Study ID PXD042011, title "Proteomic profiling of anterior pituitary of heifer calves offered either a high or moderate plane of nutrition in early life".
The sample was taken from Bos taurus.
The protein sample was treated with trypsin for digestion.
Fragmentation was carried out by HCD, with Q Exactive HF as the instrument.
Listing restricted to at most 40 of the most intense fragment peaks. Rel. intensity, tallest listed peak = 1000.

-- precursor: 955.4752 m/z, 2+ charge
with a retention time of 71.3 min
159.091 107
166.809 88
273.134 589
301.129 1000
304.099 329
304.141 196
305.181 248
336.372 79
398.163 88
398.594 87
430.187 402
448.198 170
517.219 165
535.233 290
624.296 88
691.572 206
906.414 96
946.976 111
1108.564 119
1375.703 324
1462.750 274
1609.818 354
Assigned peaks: 305.181 = y3; 1108.564 = y10; 1462.750 = y14; 1609.818 = y15; 301.129 = b2; 448.198 = b3; 535.233 = b4; 430.187 = b3-H2O; 517.219 = b4-H2O; 273.134 = a2
Peptide: HYFSPGLSVQLFNDGTK
Confidence in the match: 90%
Chemical formula: C88H128N22O26; Mass error: -0.6 ppm; Bond coverage: 5 of 16; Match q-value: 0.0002; Species: Bos taurus